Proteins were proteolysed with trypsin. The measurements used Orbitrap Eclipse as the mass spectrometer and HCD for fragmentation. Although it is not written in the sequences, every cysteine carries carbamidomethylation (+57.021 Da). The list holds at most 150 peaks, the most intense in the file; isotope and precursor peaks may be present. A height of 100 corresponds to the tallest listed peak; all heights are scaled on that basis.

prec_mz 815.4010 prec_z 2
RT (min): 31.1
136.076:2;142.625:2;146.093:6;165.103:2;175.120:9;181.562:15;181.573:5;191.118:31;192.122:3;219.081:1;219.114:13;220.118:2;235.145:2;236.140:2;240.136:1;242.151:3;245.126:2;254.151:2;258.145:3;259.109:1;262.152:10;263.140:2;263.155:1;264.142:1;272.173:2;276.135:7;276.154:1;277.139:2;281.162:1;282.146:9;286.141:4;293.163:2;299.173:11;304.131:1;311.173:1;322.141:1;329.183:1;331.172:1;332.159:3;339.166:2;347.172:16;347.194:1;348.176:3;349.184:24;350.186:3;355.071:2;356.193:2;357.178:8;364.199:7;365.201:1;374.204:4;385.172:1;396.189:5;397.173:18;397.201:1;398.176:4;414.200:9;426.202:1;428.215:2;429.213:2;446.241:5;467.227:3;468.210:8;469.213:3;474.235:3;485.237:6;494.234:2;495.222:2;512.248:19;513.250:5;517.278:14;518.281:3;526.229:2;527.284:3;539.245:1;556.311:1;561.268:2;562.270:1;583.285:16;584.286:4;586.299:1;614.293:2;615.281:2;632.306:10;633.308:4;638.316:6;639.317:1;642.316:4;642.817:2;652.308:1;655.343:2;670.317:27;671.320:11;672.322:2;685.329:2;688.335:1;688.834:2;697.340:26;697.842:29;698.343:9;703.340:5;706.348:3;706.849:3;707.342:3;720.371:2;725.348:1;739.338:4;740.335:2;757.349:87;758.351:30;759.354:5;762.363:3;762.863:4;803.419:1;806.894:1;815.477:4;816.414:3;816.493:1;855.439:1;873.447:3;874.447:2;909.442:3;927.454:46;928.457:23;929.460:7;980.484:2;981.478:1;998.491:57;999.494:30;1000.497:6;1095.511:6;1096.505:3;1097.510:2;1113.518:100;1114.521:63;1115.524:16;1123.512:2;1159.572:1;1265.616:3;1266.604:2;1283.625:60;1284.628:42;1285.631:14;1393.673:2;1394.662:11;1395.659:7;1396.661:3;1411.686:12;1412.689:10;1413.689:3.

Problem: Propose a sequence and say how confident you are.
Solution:
  AFQK[+42.0106]DAK[+42.0106]SSAYSSR | confident, 99%

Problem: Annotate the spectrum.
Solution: 175.120 = y1, 262.152 = y2, 349.184 = y3, 512.248 = y4, 583.285 = y5, 670.317 = y6, 757.349 = y7, 927.454 = y8, 998.491 = y9, 1113.518 = y10, 1283.625 = y11, 642.316 = y11++, 1411.686 = y12, 706.348 = y12++, 219.114 = b2, 347.172 = b3, 517.278 = b4, 632.306 = b5, 703.340 = b6, 873.447 = b7, 245.126 = y2-NH3, 331.172 = y3-H2O, 332.159 = y3-NH3, 494.234 = y4-H2O, 495.222 = y4-NH3, 652.308 = y6-H2O, 739.338 = y7-H2O, 909.442 = y8-H2O, 980.484 = y9-H2O, 1095.511 = y10-H2O, 1265.616 = y11-H2O, 1393.673 = y12-H2O, 1394.662 = y12-NH3, 697.340 = y12-H2O++, 614.293 = b5-H2O, 615.281 = b5-NH3, 685.329 = b6-H2O, 855.439 = b7-H2O, 191.118 = a2, 240.136 = int K[+42.0106]S-H2O, 242.151 = int AK[+42.0106], 258.145 = int K[+42.0106]S, 276.135 = int FQ, 286.141 = int K[+42.0106]D, 299.173 = int QK[+42.0106], 304.131 = int SAY-H2O, 311.173 = int AK[+42.0106]S-H2O, 322.141 = int SAY, 329.183 = int AK[+42.0106]S, 357.178 = int K[+42.0106]DA, 414.200 = int QK[+42.0106]D, 446.241 = int FQK[+42.0106], 485.237 = int QK[+42.0106]DA, 527.284 = int K[+42.0106]DAK[+42.0106], 561.268 = int FQK[+42.0106]D, 136.076 = imm. Y, 192.122 = a2 M+1, 220.118 = b2 M+1, 263.155 = y2 M+1, 277.139 = int FQ M+1, 348.176 = b3 M+1, 350.186 = y3 M+1, 513.250 = y4 M+1, 518.281 = b4 M+1, 562.270 = int FQK[+42.0106]D M+1, 584.286 = y5 M+1, 633.308 = b5 M+1, 642.817 = y11++ M+1, 671.320 = y6 M+1, 672.322 = y6 M+2, 697.842 = y12-H2O++ M+1, 698.343 = y12-H2O++ M+2, 706.849 = y12++ M+1, 740.335 = y7-H2O M+1, 758.351 = y7 M+1, 759.354 = y7 M+2, 874.447 = b7 M+1, 928.457 = y8 M+1, 929.460 = y8 M+2, 999.494 = y9 M+1, 1000.497 = y9 M+2, 1114.521 = y10 M+1, 1115.524 = y10 M+2, 1284.628 = y11 M+1, 1285.631 = y11 M+2, 1395.659 = y12-NH3 M+1, 1396.661 = y12-NH3 M+2, 1412.689 = y12 M+1, 1413.689 = y12 M+2

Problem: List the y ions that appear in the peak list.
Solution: y1, y2, y3, y4, y5, y6, y7, y8, y9, y10, y11 and y12.